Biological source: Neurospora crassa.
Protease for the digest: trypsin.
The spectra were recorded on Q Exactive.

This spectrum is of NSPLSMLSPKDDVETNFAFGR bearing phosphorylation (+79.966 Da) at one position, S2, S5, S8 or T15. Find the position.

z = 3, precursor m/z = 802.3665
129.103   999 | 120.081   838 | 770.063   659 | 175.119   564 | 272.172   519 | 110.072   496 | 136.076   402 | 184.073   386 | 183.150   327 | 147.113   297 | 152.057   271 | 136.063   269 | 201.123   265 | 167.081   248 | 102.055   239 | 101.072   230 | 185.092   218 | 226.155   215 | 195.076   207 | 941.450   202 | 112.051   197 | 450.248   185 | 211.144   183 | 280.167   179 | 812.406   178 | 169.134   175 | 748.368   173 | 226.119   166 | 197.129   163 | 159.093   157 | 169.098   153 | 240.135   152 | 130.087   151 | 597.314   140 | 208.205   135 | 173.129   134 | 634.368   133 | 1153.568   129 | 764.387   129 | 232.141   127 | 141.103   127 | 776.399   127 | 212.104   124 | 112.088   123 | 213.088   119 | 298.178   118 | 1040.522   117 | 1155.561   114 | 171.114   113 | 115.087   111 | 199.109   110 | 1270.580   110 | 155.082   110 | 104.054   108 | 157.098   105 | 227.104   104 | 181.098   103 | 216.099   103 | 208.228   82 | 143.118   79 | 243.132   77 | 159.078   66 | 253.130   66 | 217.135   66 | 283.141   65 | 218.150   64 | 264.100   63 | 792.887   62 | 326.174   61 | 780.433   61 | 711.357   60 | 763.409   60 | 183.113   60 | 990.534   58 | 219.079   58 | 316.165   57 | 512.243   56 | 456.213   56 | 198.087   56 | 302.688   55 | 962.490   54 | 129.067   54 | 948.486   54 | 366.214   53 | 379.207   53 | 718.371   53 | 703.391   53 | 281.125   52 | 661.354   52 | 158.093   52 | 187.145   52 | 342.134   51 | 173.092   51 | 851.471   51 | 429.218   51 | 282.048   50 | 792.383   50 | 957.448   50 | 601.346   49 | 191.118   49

A fit to b2+ at 282.048 and y17++ at 957.448 is obtained with S2 and not with S5. The site that agrees with b2+ at 282.048 and y17++ at 957.448 is S2 and not S8. What is seen for y8+ at 941.450, y9+ at 1040.522 and y10+ at 1155.561 fits S2 and does not fit T15. S2 bears the modification, and the peptide is NS(+79.97)PLSMLSPKDDVETNFAFGR.

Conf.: 95%
Labelled peaks:
102.055	E immonium
104.054	M immonium
112.088	R-NH3 immonium
120.081	F immonium
158.093	y1-NH3+
175.119	y1+
184.073	b2-H3PO4+
232.141	y2+
280.167	internal PLS-H2O
281.125	b3-H3PO4+
282.048	b2+
298.178	internal PLS
379.207	y3+
429.218	internal PLSM
450.248	y4+
456.213	internal PKDD
512.243	y9-NH3++
597.314	y5+
711.357	y6+
748.368	y13++
812.406	y7+
941.450	y8+
957.448	y17++
1040.522	y9+
1155.561	y10+
1270.580	y11+